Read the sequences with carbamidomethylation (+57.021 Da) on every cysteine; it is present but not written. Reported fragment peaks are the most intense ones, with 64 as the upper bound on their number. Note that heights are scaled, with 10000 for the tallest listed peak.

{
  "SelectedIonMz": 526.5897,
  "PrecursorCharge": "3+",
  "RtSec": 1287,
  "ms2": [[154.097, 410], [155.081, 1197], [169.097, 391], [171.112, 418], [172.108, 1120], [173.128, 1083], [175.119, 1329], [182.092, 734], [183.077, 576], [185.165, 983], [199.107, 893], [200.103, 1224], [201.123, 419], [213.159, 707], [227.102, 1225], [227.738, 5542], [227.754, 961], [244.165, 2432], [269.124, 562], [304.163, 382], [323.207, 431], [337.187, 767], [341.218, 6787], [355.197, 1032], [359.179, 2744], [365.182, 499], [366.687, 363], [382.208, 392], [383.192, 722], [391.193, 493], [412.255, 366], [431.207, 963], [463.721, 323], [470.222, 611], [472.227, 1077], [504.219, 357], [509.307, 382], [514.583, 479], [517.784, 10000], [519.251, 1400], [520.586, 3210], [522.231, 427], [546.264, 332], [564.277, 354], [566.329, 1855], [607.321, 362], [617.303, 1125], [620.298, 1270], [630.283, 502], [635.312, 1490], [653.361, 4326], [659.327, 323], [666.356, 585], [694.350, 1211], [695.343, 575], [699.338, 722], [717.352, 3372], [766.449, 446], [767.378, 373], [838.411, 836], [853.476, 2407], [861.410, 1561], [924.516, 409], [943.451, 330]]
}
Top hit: APEHSIPEPTQTDR 99%
PTMs: none | Molecular formula: C66H104N20O25 | Theoretical neutral mass: 1576.7481 Da | Precursor error: -0.6 ppm | Explained intensity: 29% | Measured neutral mass: 1576.747 Da | Order taken from the database: A1-P2, E3-S5, T12-D13
Annotated peaks:
b2 169.10
y1 175.12
y6^2 359.18
b7^2 366.69
y3 391.19
b8^2 431.21
y8^2 472.23
b5-H2O 504.22
y4 519.25
parent-H2O^3 520.59
b5 522.23
PEHSI internal 564.28
a6 607.32
b6-H2O 617.30
y5 620.30
b6 635.31
y6-H2O 699.34
y6 717.35
b8 861.41
y8 943.45
Apparently also in the isolation window: QASISGPAPPK, charge 2, m/z 526.79; its peaks: b2 200.10, y2 244.17, y3 341.22, y4 412.26, y5 509.31, y6 566.33, y7 653.36, y8 766.45, y9 853.48, y10 924.52

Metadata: The protease here was trypsin. Fragmentation method: HCD.